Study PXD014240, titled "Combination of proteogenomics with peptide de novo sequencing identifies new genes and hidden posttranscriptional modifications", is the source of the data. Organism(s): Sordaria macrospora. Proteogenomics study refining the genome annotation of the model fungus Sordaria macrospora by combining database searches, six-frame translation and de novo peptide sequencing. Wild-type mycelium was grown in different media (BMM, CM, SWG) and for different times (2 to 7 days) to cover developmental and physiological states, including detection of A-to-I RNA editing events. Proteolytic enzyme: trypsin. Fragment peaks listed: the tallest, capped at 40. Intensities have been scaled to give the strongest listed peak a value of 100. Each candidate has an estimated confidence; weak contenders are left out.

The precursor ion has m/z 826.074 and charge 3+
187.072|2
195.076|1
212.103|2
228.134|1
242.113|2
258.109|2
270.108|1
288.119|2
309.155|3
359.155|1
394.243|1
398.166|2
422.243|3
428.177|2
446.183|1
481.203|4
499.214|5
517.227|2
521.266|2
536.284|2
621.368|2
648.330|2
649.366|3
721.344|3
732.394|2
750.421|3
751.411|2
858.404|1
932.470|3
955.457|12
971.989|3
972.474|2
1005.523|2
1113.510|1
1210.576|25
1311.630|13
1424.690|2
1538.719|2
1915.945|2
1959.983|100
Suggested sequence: AGETSAPPNINITPGTPHAESSTAR (very strong)
PTMs: none
Calculated monoisotopic mass: 2475.1990 Da
Share of listed intensity explained: 85%
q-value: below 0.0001
Protein's organism: Sordaria macrospora
Residues the ladder does not order: A1-E3, P7-N11, G15-T16, A19-E20, S21-R25
Annotated peaks:
  187.072 int(GE)
  212.103 int(PN)
  228.134 int(NI)
  258.109 b3
  270.108 int(GET-18)
  288.119 int(GET)
  309.155 int(PPN)
  359.155 b4
  428.177 b5-18
  446.183 b5
  499.214 b6-18
  517.227 b6
  521.266 y5
  536.284 int(PPNIN)
  649.366 int(PPNINI)
  721.344 y7
  858.404 y8
  955.457 y9
  971.989 y19-17(2+)
  1113.510 y11
  1210.576 y12
  1311.630 y13
  1424.690 y14
  1959.983 y19